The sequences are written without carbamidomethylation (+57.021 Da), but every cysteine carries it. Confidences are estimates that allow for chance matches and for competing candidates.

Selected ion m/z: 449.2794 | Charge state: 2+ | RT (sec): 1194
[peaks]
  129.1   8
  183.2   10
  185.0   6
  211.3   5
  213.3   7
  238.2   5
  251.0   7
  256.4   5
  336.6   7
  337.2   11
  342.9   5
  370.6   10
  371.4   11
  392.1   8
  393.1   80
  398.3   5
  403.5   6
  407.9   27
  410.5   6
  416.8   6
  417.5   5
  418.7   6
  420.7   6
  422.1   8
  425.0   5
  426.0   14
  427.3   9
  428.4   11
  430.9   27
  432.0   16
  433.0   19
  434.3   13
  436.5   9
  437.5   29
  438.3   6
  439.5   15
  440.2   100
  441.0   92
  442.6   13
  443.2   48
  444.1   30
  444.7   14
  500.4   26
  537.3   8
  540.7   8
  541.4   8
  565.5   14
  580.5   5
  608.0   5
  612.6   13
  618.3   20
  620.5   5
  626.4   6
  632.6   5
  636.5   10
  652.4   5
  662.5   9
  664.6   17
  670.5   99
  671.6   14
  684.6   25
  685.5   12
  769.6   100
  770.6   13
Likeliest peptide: KVGIEVPR (80%); or KVLDGLPR (10%)
Another sequence also explains some of the peaks.
Neutral mass: 896.544 Da
Assigned peaks, taking the likeliest candidate:
  211.3 b2-NH3
  371.4 y3
  398.3 b4
  440.2 precursor-H2O^2
  500.4 y4
  626.4 b6
  652.4 y6-H2O
  670.5 y6
  671.6 y6 13C
  769.6 y7
  770.6 y7 13C

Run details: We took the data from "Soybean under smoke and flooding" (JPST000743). Sample details: organism: Glycine max. Proteolysis: trypsin. The instrument in this experiment was LTQ Orbitrap. Expect fragment mass errors of up to 0.5 m/z.